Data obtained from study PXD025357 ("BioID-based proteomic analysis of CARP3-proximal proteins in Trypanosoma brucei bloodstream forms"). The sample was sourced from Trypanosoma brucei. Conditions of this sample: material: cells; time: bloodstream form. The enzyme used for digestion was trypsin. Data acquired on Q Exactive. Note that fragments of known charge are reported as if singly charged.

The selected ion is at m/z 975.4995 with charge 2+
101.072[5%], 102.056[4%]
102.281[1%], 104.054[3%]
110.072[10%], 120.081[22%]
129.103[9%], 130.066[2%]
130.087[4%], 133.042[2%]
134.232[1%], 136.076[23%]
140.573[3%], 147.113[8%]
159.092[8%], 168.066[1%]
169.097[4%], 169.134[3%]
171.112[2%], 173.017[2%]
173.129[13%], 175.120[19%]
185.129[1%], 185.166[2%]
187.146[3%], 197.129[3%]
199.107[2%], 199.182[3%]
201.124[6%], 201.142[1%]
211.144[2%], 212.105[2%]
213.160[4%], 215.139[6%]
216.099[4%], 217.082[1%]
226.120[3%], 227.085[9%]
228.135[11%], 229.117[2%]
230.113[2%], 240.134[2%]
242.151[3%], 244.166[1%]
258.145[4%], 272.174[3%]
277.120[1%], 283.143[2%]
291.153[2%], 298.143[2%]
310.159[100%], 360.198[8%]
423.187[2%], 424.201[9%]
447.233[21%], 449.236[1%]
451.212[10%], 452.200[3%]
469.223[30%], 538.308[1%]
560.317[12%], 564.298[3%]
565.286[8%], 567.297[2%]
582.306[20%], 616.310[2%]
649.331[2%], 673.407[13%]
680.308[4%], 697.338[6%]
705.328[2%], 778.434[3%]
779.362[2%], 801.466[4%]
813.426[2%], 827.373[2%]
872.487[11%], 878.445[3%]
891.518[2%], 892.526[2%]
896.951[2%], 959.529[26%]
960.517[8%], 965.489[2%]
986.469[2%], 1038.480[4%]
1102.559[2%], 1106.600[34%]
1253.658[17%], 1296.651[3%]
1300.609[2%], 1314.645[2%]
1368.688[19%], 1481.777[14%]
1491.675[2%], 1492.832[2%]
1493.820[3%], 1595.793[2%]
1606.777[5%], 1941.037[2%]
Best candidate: K(+226.08)NLDFFSAQLLSGGAR
Posterior probability: 90%
PTMs: biotinylation on K1
Molecular formula: C87H136N24O25S
Monoisotopic mass: 1948.9829 Da
Precursor mass error: +0.8 ppm
Matched intensity: 52%
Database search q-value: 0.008
Species: Trypanosoma brucei
Measured neutral mass: 1948.984 Da
Fragment ions:
m/z 1106.600: y11
m/z 469.223: b2
m/z 959.529: y10
m/z 120.081: Imm-F
m/z 447.233: y5
m/z 582.306: b3
m/z 1368.688: y13
m/z 175.120: y1
m/z 1253.658: y12
m/z 1481.777: y14
m/z 173.129: int. LS-28
m/z 673.407: y7
m/z 560.317: y6
m/z 228.135: int. NL
m/z 872.487: y9
m/z 451.212: b2-18
m/z 565.286: b3-17
m/z 360.198: y4
m/z 201.124: int. LS
m/z 697.338: b4
m/z 101.072: Imm-Q
m/z 680.308: b4-17
m/z 801.466: y8
m/z 258.145: int. LSG
m/z 564.298: b3-18
m/z 242.151: int. QL
m/z 452.200: b2-17
m/z 229.117: int. LD
m/z 827.373: b5-17
m/z 1595.793: y15
m/z 240.134: int. LSG-18